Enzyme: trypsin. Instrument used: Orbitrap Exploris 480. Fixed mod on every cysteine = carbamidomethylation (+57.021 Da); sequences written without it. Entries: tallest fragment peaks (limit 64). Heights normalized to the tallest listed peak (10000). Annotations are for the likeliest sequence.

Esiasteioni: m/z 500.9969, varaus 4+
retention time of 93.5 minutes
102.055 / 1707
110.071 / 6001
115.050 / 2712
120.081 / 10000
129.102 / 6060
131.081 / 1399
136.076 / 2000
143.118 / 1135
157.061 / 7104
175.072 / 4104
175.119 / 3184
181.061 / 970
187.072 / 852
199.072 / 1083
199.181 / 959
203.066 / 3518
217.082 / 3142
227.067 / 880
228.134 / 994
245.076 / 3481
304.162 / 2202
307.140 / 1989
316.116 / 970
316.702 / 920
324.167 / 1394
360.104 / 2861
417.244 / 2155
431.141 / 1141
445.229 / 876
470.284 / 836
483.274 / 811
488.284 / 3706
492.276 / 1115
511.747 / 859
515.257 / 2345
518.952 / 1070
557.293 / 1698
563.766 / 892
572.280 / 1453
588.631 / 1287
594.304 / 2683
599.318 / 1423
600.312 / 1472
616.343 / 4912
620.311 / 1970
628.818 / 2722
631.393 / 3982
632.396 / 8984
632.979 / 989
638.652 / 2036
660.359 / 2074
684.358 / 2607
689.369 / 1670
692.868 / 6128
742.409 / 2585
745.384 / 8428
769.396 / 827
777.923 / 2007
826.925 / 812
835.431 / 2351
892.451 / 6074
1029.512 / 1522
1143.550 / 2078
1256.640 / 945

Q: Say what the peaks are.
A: 120.081 = immonium F; 745.384 = y6; 692.868 = y11++; 892.451 = y7; 110.071 = immonium H; 616.343 = y5; 175.072 = a2; 488.284 = y4; 203.066 = b2; 245.076 = int DE; 175.119 = y1; 217.082 = int DE-CO; 360.104 = int DED; 628.818 = y10++; 684.358 = y11-NH3++; 742.409 = y12++; 835.431 = y14++; 515.257 = y8++; 304.162 = y2; 417.244 = y3; 1143.550 = y9; 638.652 = y16+++; 777.923 = y13++; 620.311 = y10-NH3++; 102.055 = immonium E; 557.293 = y14+++; 1029.512 = y8; 600.312 = y15+++; 572.280 = y9++; 599.318 = y5-NH3; 431.141 = int DEDA; 518.952 = y13+++; 228.134 = int LN; 316.116 = int EDA; 1256.640 = y10; 563.766 = y9-NH3++; 227.067 = int DE-H2O; 187.072 = int DA; 826.925 = y14-NH3++

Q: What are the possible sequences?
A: SDEDAVKLNHFEQAIER
How sure: 0.99

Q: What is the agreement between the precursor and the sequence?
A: The error is -0.7 ppm relative to the theoretical m/z of 500.9973.

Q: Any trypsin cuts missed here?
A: 1, located after K7.

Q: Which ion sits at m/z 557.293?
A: At m/z 557.293: y14+++, corresponding to the last 14 residues (DAVKLNHFEQAIER), charge 3+.

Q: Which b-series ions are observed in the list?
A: b2.